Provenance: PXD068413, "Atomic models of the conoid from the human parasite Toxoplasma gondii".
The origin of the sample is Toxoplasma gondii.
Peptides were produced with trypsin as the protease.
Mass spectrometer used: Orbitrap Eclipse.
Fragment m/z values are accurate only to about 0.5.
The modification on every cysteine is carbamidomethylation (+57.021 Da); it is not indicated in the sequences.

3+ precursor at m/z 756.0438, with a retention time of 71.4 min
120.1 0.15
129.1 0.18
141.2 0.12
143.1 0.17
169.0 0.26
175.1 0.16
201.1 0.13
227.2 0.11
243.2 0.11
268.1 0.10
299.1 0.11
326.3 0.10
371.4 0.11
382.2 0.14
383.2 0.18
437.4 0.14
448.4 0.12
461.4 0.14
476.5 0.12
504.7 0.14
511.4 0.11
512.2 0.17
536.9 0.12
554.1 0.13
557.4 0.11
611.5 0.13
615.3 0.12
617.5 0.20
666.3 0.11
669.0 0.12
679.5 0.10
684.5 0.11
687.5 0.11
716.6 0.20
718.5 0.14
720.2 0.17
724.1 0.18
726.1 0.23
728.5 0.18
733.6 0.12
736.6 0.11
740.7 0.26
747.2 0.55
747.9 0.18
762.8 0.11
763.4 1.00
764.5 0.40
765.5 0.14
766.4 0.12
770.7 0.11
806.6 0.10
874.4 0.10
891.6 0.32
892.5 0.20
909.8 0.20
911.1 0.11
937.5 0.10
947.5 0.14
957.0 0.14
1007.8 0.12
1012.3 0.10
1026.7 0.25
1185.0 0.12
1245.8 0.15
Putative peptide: AVQTASALCTDSGLQPFASSVR (confidence 0.90)
Mods: only the fixed ones
Theoretical neutral mass: 2265.1059 Da
Intensity explained: 30%
Protein match: Uncharacterized protein (TGME49_251460, S8EPB1)
Precursor neutral mass: 2265.110 Da
Peak annotations: y7 at 763.4; y7 13C at 764.5; y8 at 891.6; y8 13C at 892.5; b4-NH3 at 383.2; a2 at 143.1; y1 at 175.1; immonium F at 120.1; b4-H2O or y7²⁺ at 382.2; y4 at 448.4; b3 at 299.1; y6 at 666.3; y14²⁺ at 762.8; b14-H2O²⁺ at 679.5